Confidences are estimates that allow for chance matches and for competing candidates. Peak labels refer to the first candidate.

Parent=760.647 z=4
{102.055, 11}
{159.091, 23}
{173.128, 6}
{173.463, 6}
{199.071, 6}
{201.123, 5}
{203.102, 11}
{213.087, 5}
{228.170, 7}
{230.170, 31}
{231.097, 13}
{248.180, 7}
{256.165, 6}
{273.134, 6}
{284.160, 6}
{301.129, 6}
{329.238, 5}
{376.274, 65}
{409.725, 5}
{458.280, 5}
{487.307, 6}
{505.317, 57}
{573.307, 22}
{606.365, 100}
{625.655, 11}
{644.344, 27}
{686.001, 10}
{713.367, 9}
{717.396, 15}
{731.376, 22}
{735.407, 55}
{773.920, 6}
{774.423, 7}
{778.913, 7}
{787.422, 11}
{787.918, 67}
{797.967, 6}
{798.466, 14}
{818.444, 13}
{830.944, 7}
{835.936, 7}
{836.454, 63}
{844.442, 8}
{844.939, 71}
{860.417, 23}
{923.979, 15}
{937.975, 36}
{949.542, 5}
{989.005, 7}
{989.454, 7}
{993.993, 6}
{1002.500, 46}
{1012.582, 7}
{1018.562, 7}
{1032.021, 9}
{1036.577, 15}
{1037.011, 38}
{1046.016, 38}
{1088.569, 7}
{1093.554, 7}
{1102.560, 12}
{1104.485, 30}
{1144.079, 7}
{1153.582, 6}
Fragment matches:
m/z 376.274: y1 +K[+229.1629]
m/z 505.317: y2 +E
m/z 606.365: y3 +T
m/z 735.407: y4 +E
m/z 836.454: y5 +T
m/z 949.542: y6 +L
m/z 1036.577: y7 +S
m/z 329.238: b1 +[+229.1629]-V
m/z 458.280: b2 +E
m/z 573.307: b3 +D
m/z 644.344: b4 +A
m/z 731.376: b5 +S
m/z 860.417: b6 +E
m/z 989.454: b7 +E
m/z 1104.485: b8 +D
m/z 787.918: b10++ +LK[+229.1629]
m/z 844.939: b11++ +N
m/z 937.975: b12++ +W
m/z 1002.500: b13++ +E
m/z 1046.016: b14++ +S
m/z 1102.560: b15++ +L
m/z 487.307: y2-H2O
m/z 717.396: y4-H2O
m/z 818.444: y5-H2O
m/z 409.725: y5-H2O++
m/z 1018.562: y7-H2O
m/z 713.367: b5-H2O
m/z 778.913: b10-H2O++
m/z 835.936: b11-H2O++
m/z 993.993: b13-NH3++
m/z 1037.011: b14-H2O++
m/z 1093.554: b15-H2O++
m/z 1144.079: b16-H2O++
m/z 173.128: internal SL-CO
m/z 201.123: internal SL
m/z 203.102: internal TE-CO
m/z 213.087: internal TE-H2O
m/z 231.097: internal TE
m/z 273.134: internal NW-CO
m/z 301.129: internal NW
m/z 102.055: Imm-E
m/z 159.091: Imm-W
m/z 230.170: intact tag
Proposed peptides: {"[+229.1629]-VEDASEEDLK[+229.1629]NWESLTETEK[+229.1629]": "almost certain"}
PTMs: a TMT 6/10/11-plex tag on the N-terminus, a TMT 6/10/11-plex tag on K10 and a TMT 6/10/11-plex tag on K20
Calculated monoisotopic mass: 3038.5540 Da
Intensity explained: 86%
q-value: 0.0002
Protein: Alpha-aminoadipate reductase (CTHT_0055440, G0SC05)
Position in protein: 618-637
Species: Chaetomium thermophilum
Precursor neutral mass: 3038.559 Da
Order not shown by the fragments: L9-K10

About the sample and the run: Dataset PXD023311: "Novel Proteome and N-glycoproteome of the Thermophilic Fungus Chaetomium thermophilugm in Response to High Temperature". Organism: Thermochaetoides thermophila. Digestion protease: trypsin. Spectra from Q Exactive Plus, fragmentation method HCD.